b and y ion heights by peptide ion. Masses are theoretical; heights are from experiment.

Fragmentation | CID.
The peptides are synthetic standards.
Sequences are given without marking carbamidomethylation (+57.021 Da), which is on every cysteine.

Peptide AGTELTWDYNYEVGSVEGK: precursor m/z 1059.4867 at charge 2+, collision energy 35
333.177: 0.06 "y3", 359.156: 0.02 "b4", 432.245: 0.08 "y4", 472.240: 0.06 "b5", 484.240: 0.01 "y9++", 519.277: 0.10 "y5", 541.262: 0.01 "y10++", 573.288: 0.08 "b6", 576.299: 0.54 "y6", 675.367: 0.39 "y7"
680.307: 0.01 "y12++", 759.367: 0.10 "b7", 773.346: 0.01 "y13++", 804.410: 0.35 "y8", 823.870: 0.01 "y14++", 874.394: 0.17 "b8", 944.934: 0.03 "y16++", 967.473: 0.29 "y9", 995.457: 0.03 "y17++", 1023.968: 0.01 "y18++"
1037.457: 0.11 "b9", 1081.516: 0.42 "y10", 1151.500: 0.08 "b10", 1244.579: 0.54 "y11", 1314.564: 0.14 "b11", 1359.606: 1.00 "y12", 1443.606: 0.14 "b12", 1542.675: 0.24 "b13", 1545.686: 0.72 "y13", 1599.696: 0.06 "b14"
1646.733: 0.53 "y14", 1686.728: 0.05 "b15", 1759.817: 0.09 "y15", 1785.797: 0.05 "b16", 1888.860: 0.01 "y16", 1914.839: 0.09 "b17", 1971.861: 0.01 "b18", 1989.908: 0.01 "y17"

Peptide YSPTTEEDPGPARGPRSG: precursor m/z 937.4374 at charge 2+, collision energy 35
416.225: 0.01 "y4", 427.733: 0.01 "y9++", 449.203: 0.01 "b4", 473.247: 0.02 "y5", 476.260: 0.26 "y10++", 533.773: 0.01 "y11++", 550.251: 0.01 "b5", 598.294: 0.01 "y12++", 629.348: 0.01 "y6", 679.293: 0.02 "b6"
700.385: 0.01 "y7", 701.318: 0.01 "b13++", 713.339: 0.01 "y14++", 763.863: 0.01 "y15++", 797.438: 0.01 "y8", 808.336: 0.02 "b7", 812.390: 0.02 "y16++", 854.459: 0.01 "y9", 855.906: 0.01 "y17++", 856.405: 0.02 "b16++"
923.363: 0.27 "b8", 951.512: 1.00 "y10", 1020.416: 0.01 "b9", 1066.539: 0.02 "y11", 1077.437: 0.01 "b10", 1174.490: 0.01 "b11", 1195.581: 0.01 "y12", 1245.527: 0.01 "b12", 1401.628: 0.01 "b13", 1425.672: 0.01 "y14"
1458.650: 0.01 "b14", 1555.702: 0.01 "b15"

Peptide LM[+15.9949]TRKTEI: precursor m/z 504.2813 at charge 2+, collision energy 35
261.127: 0.05 "b2", 261.145: 0.05 "y2", 323.689: 0.01 "b5++", 323.698: 0.01 "y5++", 362.174: 0.03 "b3", 362.192: 0.03 "y3", 374.213: 0.08 "b6++", 374.222: 0.08 "y6++", 438.734: 0.49 "b7++", 447.739: 1.00 "y7++"
490.287: 0.02 "y4", 518.276: 0.02 "b4", 646.370: 0.14 "b5", 646.388: 0.14 "y5", 747.418: 0.23 "b6", 747.436: 0.23 "y6", 876.461: 0.02 "b7", 894.471: 0.03 "y7"

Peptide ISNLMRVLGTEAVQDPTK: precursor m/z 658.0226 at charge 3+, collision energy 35
201.123: 0.06 "b2", 230.624: 0.07 "y4++", 248.160: 0.01 "y2", 315.166: 0.08 "b3", 344.187: 0.08 "y6++", 345.213: 0.23 "y3", 358.200: 0.06 "b6++", 379.706: 0.05 "y7++", 407.734: 0.11 "b7++", 428.250: 0.11 "b4"
444.227: 0.09 "y8++", 460.240: 0.31 "y4", 464.276: 0.28 "b8++", 492.787: 0.35 "b9++", 494.751: 0.42 "y9++", 543.310: 0.22 "b10++", 559.291: 0.16 "b5", 579.804: 0.14 "y11++", 588.299: 0.59 "y5", 607.832: 0.46 "b11++"
629.338: 0.54 "y12++", 643.350: 1.00 "b12++", 687.367: 0.63 "y6", 692.884: 0.19 "b13++", 707.388: 0.09 "y13++", 715.392: 0.14 "b6", 756.914: 0.44 "b14++", 758.404: 0.76 "y7", 772.909: 0.39 "y14++", 814.427: 0.35 "b15++"
814.460: 0.35 "b7", 829.451: 0.16 "y15++", 862.954: 0.04 "b16++", 887.447: 0.19 "y8", 913.477: 0.27 "b17++", 927.544: 0.28 "b8", 929.988: 0.22 "y17++", 984.566: 0.52 "b9", 988.495: 0.27 "y9", 1045.516: 0.28 "y10"
1085.614: 0.10 "b10", 1158.600: 0.03 "y11", 1214.656: 0.02 "b11", 1257.668: 0.01 "y12", 1285.693: 0.01 "b12", 1384.762: 0.01 "b13", 1724.900: 0.01 "b16"

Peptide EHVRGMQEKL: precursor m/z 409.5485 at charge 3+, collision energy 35
132.102: 0.10 "y1", 195.123: 0.01 "y3++", 259.153: 0.02 "y4++", 260.197: 0.07 "y2", 267.109: 0.07 "b2", 324.673: 0.02 "y5++", 355.674: 0.05 "b6++", 366.177: 0.18 "b3", 389.239: 0.07 "y3", 419.703: 0.01 "b7++"
431.234: 1.00 "y7++", 480.768: 0.92 "y8++", 484.224: 0.06 "b8++", 517.298: 0.22 "y4", 522.278: 0.03 "b4", 548.272: 0.36 "b9++", 549.298: 0.29 "y9++", 648.339: 0.02 "y5", 705.360: 0.04 "y6", 710.340: 0.01 "b6"
838.399: 0.01 "b7", 967.441: 0.01 "b8"